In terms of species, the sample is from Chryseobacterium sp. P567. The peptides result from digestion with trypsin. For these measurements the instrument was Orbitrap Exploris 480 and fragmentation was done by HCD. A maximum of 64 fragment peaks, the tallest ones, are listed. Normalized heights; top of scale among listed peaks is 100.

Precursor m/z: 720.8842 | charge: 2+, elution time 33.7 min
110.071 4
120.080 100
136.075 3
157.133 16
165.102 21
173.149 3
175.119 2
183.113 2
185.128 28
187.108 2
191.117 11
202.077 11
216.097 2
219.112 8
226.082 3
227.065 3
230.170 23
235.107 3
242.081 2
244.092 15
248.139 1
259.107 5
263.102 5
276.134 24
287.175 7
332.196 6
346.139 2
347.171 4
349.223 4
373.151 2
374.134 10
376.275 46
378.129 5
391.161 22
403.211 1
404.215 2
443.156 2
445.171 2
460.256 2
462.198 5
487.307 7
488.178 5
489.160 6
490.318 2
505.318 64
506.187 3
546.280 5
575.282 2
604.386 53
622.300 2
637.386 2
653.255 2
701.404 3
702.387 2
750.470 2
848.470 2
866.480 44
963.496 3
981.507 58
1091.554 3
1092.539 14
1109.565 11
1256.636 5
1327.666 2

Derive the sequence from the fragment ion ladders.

The neutral mass calculated from the precursor m/z 720.8842 and charge 2+ is 1439.754 Da.

In the y series, reading runs from the C-terminus and begins at water plus a proton (19.018):
y1 376.275: +357.257 = K(+229.16)
y2 505.318: +129.043 = E
y3 604.386: +99.068 = V
y5 866.480: +262.094 = a gap (could be D + F, or M + M, in either order)
y6 981.507: +115.027 = D
y7 1109.565: +128.058 = Q
y8 1256.636: +147.071 = F
y9 1327.666: +71.030 = A
Delta mass, final y ion to intact peptide (MH+): 113.10 = L/I

b series, read from the N-terminus, starting from a proton (1.007):
b2 185.128: +184.121 = a gap (could be A + L/I, in either order)
b3 332.196: +147.068 = F
b4 460.256: +128.060 = Q
b5 575.282: +115.026 = D

Sequence with mass gaps: LAFQD(262.094 Da)VEK(+229.16). I and L are not distinguished.

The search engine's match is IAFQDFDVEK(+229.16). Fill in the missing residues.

262.094 = FD (calculated 262.095)
Peptide mass: 1439.750 Da (calculated).

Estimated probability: 0.99
Explained peaks: 120.080: imm F, 157.133: a2, 185.128: b2, 191.117: AF-CO internal, 216.097: QD-CO internal, 219.112: AF internal, 230.170: cleaved tag, 235.107: DF-CO internal, 244.092: QD internal, 248.139: FQ-CO internal, 263.102: DF internal, 276.134: FQ internal, 332.196: b3, 347.171: AFQ internal, 376.275: y1, 378.129: DFD internal, 391.161: FQD internal, 460.256: b4, 462.198: AFQD internal, 487.307: y2-H2O, 505.318: y2, 506.187: QDFD internal, 546.280: y7-H2O^2+, 575.282: b5, 604.386: y3, 701.404: y4-H2O, 702.387: y4-NH3, 848.470: y5-H2O, 866.480: y5, 963.496: y6-H2O, 981.507: y6, 1091.554: y7-H2O, 1092.539: y7-NH3, 1109.565: y7, 1256.636: y8, 1327.666: y9